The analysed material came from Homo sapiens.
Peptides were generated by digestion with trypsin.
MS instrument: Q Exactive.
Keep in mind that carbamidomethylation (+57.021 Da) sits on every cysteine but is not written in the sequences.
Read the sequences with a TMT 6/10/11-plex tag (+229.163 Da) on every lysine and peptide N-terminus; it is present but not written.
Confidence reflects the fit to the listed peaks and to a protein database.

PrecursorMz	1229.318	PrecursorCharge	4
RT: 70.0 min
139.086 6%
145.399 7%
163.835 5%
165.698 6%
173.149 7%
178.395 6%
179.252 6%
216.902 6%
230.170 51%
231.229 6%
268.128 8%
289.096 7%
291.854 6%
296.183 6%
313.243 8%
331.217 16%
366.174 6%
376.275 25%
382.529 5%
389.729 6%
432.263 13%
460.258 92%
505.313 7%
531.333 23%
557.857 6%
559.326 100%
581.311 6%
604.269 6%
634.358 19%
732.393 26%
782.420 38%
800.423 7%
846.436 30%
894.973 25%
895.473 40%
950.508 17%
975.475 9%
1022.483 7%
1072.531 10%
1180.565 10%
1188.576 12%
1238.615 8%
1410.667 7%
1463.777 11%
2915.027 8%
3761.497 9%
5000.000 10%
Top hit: TEVPGS[+79.9663]PAGTEGNCQEATGPSTVDTQNEPLDMKEPDEEK picked at isotope +2
Certainty: fair
Precursor neutral mass: 4913.243 Da (M+2 peak)
Identified fragments: 559.326 b3 | 460.258 b2 | 230.170 cleaved tag | 895.473 y11^2 M+1 | 782.420 b6-98 | 846.436 y5 | 732.393 y8^2 | 376.275 y1 | 894.973 y11^2 | 531.333 a3 | 634.358 y3 | 950.508 b8-98 | 331.217 b1 | 432.263 a2 | 1188.576 y16^2 | 1463.777 y8 | 975.475 y6 | 505.313 y2 | 289.096 int. CQ